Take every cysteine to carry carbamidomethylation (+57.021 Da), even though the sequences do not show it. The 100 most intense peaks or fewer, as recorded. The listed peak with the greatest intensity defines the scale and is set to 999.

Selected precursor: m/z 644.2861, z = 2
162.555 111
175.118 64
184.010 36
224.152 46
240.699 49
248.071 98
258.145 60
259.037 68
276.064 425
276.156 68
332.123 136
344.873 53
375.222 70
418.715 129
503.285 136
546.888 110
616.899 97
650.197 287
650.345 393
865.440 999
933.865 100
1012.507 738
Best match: DCFSQFGAVEK
Chance of being right: 99%
Next best: none
Modified residues: only the fixed ones
Theoretical neutral mass: 1286.5601 Da
Precursor error: -1.9 ppm
Explained intensity: 70%
Bonds covered: 6 of 10
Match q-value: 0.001
Neutral mass: 1286.558 Da
Order taken from the database: D1-C2, S4-Q5, G7-A8, E10-K11
Annotation:
m/z 865.440: y8+
m/z 1012.507: y9+
m/z 276.064: b2+
m/z 650.345: y6+
m/z 503.285: y5+
m/z 248.071: a2+
m/z 375.222: y3+
m/z 276.156: y2+
m/z 258.145: y2-H2O+

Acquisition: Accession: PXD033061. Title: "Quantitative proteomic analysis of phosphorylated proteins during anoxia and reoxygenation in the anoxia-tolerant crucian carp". Biological source: Carassius carassius. Recorded for this sample: material: brain; extract: phosphopeptides (TiO2 enrichment). Digest: trypsin. Mass spectrometer used: Q Exactive.